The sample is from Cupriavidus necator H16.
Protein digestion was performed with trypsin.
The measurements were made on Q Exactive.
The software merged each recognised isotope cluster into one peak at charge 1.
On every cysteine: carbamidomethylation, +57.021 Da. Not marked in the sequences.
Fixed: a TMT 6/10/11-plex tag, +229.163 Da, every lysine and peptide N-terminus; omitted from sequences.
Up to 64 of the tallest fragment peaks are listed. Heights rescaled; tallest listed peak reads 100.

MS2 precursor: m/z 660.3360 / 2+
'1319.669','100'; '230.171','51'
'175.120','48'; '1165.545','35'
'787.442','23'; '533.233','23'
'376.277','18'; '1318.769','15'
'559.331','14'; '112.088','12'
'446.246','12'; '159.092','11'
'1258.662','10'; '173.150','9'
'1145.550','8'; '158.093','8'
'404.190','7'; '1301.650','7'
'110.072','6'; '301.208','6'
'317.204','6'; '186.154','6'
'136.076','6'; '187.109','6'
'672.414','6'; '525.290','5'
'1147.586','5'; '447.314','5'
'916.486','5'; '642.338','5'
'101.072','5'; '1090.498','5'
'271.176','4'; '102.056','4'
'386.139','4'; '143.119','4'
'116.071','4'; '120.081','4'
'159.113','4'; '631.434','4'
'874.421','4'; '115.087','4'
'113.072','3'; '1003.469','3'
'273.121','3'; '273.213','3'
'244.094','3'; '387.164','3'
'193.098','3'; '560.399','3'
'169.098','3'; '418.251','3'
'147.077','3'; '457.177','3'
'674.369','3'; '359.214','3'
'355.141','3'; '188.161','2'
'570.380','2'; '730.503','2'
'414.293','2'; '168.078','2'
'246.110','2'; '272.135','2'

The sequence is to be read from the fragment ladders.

The precursor ion at m/z 660.3360 carries charge 2+, so its neutral mass is 1318.657 Da.

y-ion series, C-terminus onward, starting at 19.018 (water plus a proton):
y1 175.120: +156.102 = R
y3 404.190: +229.070 = a gap consistent with D + N
y4 533.233: +129.043 = E
y? 874.421: +341.188 = a gap of unknown composition
y? 1003.469: +129.048 = E
From the end of the y ladder to the whole peptide (MH+): 316.20 = S with the terminal +229.16

b ladder (N-terminus first), start = proton (1.007):
b1 317.204: +316.197 = S with the terminal +229.16
b2 446.246: +129.042 = E
b3 559.331: +113.085 = L/I
b4 672.414: +113.083 = L/I
b5 787.442: +115.028 = D
b6 916.486: +129.044 = E
b8 1145.550: +229.064 = a gap consistent with D + N
Subtracting water and the last b ion from MH+: 156.10 = R

Combined: SELLDE[gap 229.064]R. These steps give only the mass of each gap. Leu and Ile weigh the same, so both are written L.

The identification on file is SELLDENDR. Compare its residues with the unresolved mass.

Gap 229.064 -> ND (229.070)
Whole peptide: calculated 1318.657 Da, measured 1318.657.

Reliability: 99%
Labelled peaks:
175.12 → y1
404.19 → y3
533.23 → y4
874.42 → y7
1003.47 → y8
317.20 → b1
446.25 → b2
559.33 → b3
672.41 → b4
787.44 → b5
916.49 → b6
1145.55 → b8
158.09 → y1-NH3
272.14 → y2-H2O
273.12 → y2-NH3
387.16 → y3-NH3
418.25 → a2
1319.67 → precursor
102.06 → E immonium
112.09 → R-NH3 immonium
230.17 → tag ion